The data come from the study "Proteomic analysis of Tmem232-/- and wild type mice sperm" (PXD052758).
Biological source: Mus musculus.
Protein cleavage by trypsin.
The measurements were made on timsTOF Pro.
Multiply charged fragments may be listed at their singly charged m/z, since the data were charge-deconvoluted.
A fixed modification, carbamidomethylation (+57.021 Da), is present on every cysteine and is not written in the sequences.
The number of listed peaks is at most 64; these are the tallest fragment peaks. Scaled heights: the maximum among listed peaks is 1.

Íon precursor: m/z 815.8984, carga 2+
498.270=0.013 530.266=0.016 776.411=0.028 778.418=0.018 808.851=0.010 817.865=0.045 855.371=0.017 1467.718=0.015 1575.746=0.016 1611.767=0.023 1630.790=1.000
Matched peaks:
y4-NH3 498.270
y10++ 530.266
y7 776.411
b10 855.371
prec 1630.790
Proposed sequence: ELAGGGSPADGGFRPSR
Conf.: tentative, 60%
Competing matches: something unlisted - tentative, 40%